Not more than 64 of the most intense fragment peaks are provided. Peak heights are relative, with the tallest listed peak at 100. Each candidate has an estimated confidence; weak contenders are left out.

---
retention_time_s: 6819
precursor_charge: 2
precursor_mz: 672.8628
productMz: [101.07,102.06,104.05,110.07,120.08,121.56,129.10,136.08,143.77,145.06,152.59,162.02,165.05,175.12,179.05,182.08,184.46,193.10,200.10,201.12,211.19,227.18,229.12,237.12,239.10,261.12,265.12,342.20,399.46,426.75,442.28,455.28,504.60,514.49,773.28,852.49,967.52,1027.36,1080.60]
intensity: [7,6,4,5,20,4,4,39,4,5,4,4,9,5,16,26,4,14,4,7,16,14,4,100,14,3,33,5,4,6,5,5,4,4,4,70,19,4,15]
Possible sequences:
1) TYLDPALELGPR, probability 80%
Neutral mass: 1343.711 Da
Fragment assignments: {"a_2": 237.12, "y_8": 852.49, "Imm-Y": 136.08, "b_2": 265.12, "y_9": 967.52, "y_10": 1080.60, "int(LD-CO)": 201.12, "Imm-E": 102.06, "y_8++": 426.75, "y_4": 442.28, "y_1": 175.12, "int(LD)": 229.12}

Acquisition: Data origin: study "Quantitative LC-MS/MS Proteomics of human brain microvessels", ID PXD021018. Source organism: Homo sapiens. Sample conditions: material: brain microvessels; extract: tryptic peptides (FASP). Proteolysis: trypsin. Data were collected with HCD fragmentation on Q Exactive HF.